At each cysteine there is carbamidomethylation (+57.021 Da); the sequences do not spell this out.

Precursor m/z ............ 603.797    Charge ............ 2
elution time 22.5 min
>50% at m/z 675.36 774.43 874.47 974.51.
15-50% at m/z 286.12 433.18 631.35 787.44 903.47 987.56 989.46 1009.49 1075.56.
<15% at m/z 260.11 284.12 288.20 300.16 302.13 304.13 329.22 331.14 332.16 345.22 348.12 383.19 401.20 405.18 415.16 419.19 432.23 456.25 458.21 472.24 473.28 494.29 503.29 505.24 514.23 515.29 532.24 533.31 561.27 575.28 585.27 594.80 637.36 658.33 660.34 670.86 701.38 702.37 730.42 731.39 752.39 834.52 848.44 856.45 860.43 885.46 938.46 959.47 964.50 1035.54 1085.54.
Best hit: MTAEVAMQLGR
Confidence in the match: 0.90
Calculated mass: 1205.5897 Da
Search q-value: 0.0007
Protein match: Phosphoglucosamine mutase (glmM, Q1D498)
Termini: one end was not made by the enzyme
Stretches of unproven order: A6-M7, L9-R11
Interpreted peaks: 345.22 (y3); 473.28 (y4); 675.36 (y6); 774.43 (y7); 903.47 (y8); 974.51 (y9); 1075.56 (y10); 304.13 (b3); 433.18 (b4); 532.24 (b5); 456.25 (y4-NH3); 658.33 (y6-NH3); 885.46 (y8-H2O); 286.12 (b3-H2O); 415.16 (b4-H2O); 514.23 (b5-H2O); 585.27 (b6-H2O); 405.18 (a4); 594.80 (parent-H2O^2); 260.11 (internal MQ); 284.12 (internal TAE-H2O); 300.16 (internal AEV); 302.13 (internal TAE); 331.14 (internal AMQ); 401.20 (internal TAEV)

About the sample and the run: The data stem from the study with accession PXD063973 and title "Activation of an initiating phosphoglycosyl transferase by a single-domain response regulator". Taxonomy: Myxococcus xanthus DK 1622. Experimental condition: strain: DK1622 background; material: cells. The proteins underwent trypsin digestion. Precursors were fragmented using HCD; instrument: Orbitrap Exploris 480.